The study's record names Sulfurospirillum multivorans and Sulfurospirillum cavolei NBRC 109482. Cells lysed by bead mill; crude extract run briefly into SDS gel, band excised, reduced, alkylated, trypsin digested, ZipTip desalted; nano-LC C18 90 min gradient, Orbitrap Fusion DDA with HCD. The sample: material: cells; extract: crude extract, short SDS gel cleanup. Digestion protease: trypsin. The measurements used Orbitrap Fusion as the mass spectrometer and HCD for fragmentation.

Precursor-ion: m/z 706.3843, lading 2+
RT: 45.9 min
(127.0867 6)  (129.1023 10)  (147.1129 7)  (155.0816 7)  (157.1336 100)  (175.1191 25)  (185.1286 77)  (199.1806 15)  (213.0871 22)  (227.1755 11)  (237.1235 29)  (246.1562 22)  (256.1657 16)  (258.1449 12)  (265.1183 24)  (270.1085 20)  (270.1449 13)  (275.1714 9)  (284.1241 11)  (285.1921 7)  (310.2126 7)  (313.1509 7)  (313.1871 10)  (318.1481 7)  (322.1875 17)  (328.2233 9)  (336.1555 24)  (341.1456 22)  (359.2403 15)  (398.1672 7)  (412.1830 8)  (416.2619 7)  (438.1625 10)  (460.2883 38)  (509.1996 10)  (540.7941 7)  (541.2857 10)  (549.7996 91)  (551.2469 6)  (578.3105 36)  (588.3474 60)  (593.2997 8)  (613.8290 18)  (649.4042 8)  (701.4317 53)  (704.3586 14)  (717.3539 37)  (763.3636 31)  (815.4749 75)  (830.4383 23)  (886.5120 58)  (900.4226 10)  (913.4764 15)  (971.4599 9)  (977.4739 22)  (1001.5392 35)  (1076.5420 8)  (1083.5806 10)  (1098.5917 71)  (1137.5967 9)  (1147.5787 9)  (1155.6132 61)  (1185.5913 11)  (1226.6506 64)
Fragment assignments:
- 147.1129: y1 +K
- 275.1714: y2 +Q
- 763.3636: y6
- 900.4226: y7 +H
- 971.4599: y8 +A
- 1185.5913: y10 +TL
- 593.2997: y10++
- 227.1755: b2 +IL
- 328.2233: b3 +T
- 649.4042: b6 +LAH
- 1137.5967: b10
- 129.1023: y1-H2O
- 258.1449: y2-NH3
- 310.2126: b3-H2O
- 199.1806: a2
Suggested sequence: ILTLAHPFEDQK
Confidence: 90%
Could also be: none in contention
PTMs: none; Elemental formula: C65H102N16O19; Monoisotopic mass: 1410.7507 Da; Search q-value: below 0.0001; Taxon: Sulfurospirillum multivorans; Observed mass: 1410.754 Da; Residues the ladder does not order: P7-D10
Another precursor seems to contribute: AIAGPDANLQTLAR, 2+, precursor 705.89. Ions: y1 175.1191, b2 185.1286, y2 246.1562, b3 256.1657, b4 313.1871, y3 359.2403, y4 460.2883, y5 588.3474, y6 701.4317, y7 815.4749, y8 886.5120, y9 1001.5392, y10 1098.5917, y11 1155.6132, y12 1226.6506